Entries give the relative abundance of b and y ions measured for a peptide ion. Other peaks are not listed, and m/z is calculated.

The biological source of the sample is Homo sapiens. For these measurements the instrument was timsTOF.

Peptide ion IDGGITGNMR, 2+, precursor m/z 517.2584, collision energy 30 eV
229.118 16 b2
286.140 24 b3
306.159 21 y2
343.161 17 b4
420.202 11 y3
456.245 14 b5
477.224 67 y4
557.293 13 b6
578.271 100 y5
691.356 27 y6
728.357 10 b8
748.377 9 y7
805.398 100 y8
920.425 96 y9

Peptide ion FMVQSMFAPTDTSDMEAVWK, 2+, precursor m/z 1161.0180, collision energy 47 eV
333.192 37 y2
378.185 20 b3
432.261 64 y3
503.298 24 y4
506.243 65 b4
593.275 60 b5
632.340 35 y5
724.316 100 b6
763.381 17 y6
871.384 87 b7
942.421 50 b8
1066.487 28 y9
1181.514 49 y10
1255.549 34 b11
1379.615 26 y12
1450.652 22 y13
1597.720 47 y14
1689.696 31 b15

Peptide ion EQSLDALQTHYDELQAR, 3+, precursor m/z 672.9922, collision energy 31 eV
258.108 44 b2
345.140 35 b3
374.215 21 y3
516.249 32 y8^2+
566.773 58 y9^2+
616.341 39 y5
630.802 49 y10^2+
687.344 32 y11^2+
701.318 42 b12^2+
722.863 49 y12^2+
731.368 14 y6
757.373 50 b7
780.376 100 y13^2+
836.918 29 y14^2+
880.434 89 y15^2+
894.432 22 y7
944.463 11 y16^2+
1031.490 9 y8
1132.538 19 y9
1260.597 21 y10

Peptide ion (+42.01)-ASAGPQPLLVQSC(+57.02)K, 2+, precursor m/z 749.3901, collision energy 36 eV
307.143 47 y2
329.146 30 b4
394.175 60 y3
426.198 38 b5
522.234 28 y4
554.257 17 b6
621.302 53 y5
651.310 30 b7
734.387 18 y6
764.394 47 b8
847.471 40 y7
877.478 28 b9
944.523 100 y8
976.546 30 b10
1072.582 27 y9
1169.635 33 y10
1226.656 23 y11
1297.693 21 y12

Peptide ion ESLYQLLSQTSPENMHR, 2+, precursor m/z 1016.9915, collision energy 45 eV
312.178 65 y2
330.166 80 b3
493.229 78 b4
557.261 41 y4
621.288 100 b5
734.372 48 b6
783.357 95 y6
847.456 68 b7
870.389 37 y7
934.488 27 b8
971.436 33 y8
1099.495 73 y9
1163.594 50 b10
1186.527 73 y10
1250.626 28 b11
1299.611 25 y11
1412.695 94 y12

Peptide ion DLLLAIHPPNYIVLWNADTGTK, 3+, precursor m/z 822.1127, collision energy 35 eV
229.118 30 b2
305.182 51 y3
342.202 62 b3
406.230 59 y4
455.286 77 b4
503.254 36 y9^2+
526.324 67 b5
542.811 77 b10^2+
552.788 82 y10^2+
592.294 48 y6
624.343 88 b11^2+
639.408 26 b6
680.885 71 b12^2+
706.337 99 y7
730.419 25 b13^2+
776.466 52 b7
786.961 62 b14^2+
844.936 88 y15^2+
873.519 31 b8
892.416 43 y8
913.465 22 y16^2+
970.007 18 y17^2+
972.541 21 b17^2+
1005.500 100 y9
1005.526 68 y18^2+
1062.068 20 y19^2+
1084.615 27 b10
1104.568 42 y10
1118.610 48 y20^2+
1217.652 28 y11
1247.678 24 b11
1360.762 30 b12
1459.831 32 b13

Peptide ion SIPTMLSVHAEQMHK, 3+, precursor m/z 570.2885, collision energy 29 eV
530.264 53 b5
533.759 78 y9^2+
655.821 100 y11^2+
706.345 85 y12^2+
743.350 20 y6
754.871 73 y13^2+
880.409 44 y7
979.478 30 y8
1066.510 35 y9

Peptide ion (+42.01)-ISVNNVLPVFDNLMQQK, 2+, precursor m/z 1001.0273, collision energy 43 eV
243.134 7 b2
403.230 19 y3
456.245 18 b4
534.270 13 y4
570.288 28 b5
647.354 10 y5
669.357 100 b6
761.397 9 y6
782.441 36 b7
876.424 12 y7
978.562 7 b9
1023.493 15 y8
1122.561 10 y9
1219.614 26 y10
1332.698 11 y11
1431.766 6 y12

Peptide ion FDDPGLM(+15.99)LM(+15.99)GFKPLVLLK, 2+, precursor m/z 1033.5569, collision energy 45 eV
373.281 88 y3
532.204 38 b5
645.288 35 b6
792.323 48 b7
1014.671 100 y9
1161.706 100 y10
1274.791 33 y11
1384.628 54 b12

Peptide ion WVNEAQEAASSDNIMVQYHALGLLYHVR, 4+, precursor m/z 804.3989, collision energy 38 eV
274.187 12 y2
286.155 8 b2
400.198 5 b3
411.246 25 y3
429.253 16 y7^2+
529.241 15 b4
574.310 12 y4
589.843 34 y10^2+
600.278 41 b5
671.375 28 y11^2+
687.394 13 y5
728.336 43 b6
735.404 13 y12^2+
784.938 39 y13^2+
800.478 7 y6
850.459 100 y14^2+
857.379 40 b7
857.499 39 y7
907.001 11 y15^2+
928.416 33 b8
964.022 8 y16^2+
970.583 16 y8
999.453 6 b9
1021.536 23 y17^2+
1041.620 13 y9
1065.052 16 y18^2+
1086.485 12 b10
1108.568 43 y19^2+
1144.086 39 y20^2+
1173.517 13 b11
1178.679 13 y10
1179.605 11 y21^2+
1244.126 14 y22^2+
1288.544 14 b12
1308.155 9 y23^2+
1341.743 6 y11
1343.674 9 y24^2+
1402.587 4 b13
1469.801 9 y12
1568.870 6 y13

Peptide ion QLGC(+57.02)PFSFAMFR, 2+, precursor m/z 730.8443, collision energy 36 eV
242.150 45 b2
299.171 98 b3
322.187 26 y2
453.228 61 y3
459.202 61 b4
524.265 89 y4
556.255 16 b5
671.333 53 y5
703.323 37 b6
758.365 65 y6
790.355 15 b7
905.434 31 y7
937.424 11 b8
1002.487 100 y8
1139.501 26 b10
1162.517 48 y9
1219.539 51 y10
1332.623 30 y11

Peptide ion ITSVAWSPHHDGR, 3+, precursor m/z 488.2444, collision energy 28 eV
232.140 28 y2
347.167 38 y3
359.673 30 y6^2+
403.189 30 y7^2+
484.226 44 y4
490.253 19 b9^2+
496.228 38 y8^2+
531.747 100 y9^2+
581.281 63 y10^2+
621.285 17 y5
624.797 50 y11^2+
675.321 15 y12^2+
718.338 47 y6
805.370 26 y7
991.449 26 y8
1062.486 17 y9
1161.555 9 y10

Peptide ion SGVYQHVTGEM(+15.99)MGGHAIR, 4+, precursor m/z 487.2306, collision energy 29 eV
244.129 25 b3
248.653 42 y4^2+
288.203 17 y2
305.675 27 y6^2+
336.659 71 b6^2+
359.240 35 y3
371.195 49 y7^2+
444.713 100 y8^2+
496.299 60 y4
509.234 52 y9^2+
535.251 74 b5
537.745 53 y10^2+
553.320 42 y5
588.268 42 y11^2+
603.266 33 b11^2+
610.342 92 y6
637.803 69 y12^2+
672.310 29 b6
706.332 33 y13^2+
741.382 56 y7
770.361 28 y14^2+
771.378 29 b7
872.426 17 b8
888.418 43 y8
1017.460 12 y9
1058.490 20 b10
1074.482 36 y10
1175.530 21 y11

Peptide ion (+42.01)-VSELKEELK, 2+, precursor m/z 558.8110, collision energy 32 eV
358.161 53 b3
389.239 39 y3
471.245 42 b4
518.282 73 y4
646.377 35 y5
728.383 38 b6
759.461 44 y6
857.425 100 b7
888.504 60 y7
970.509 55 b8
975.536 54 y8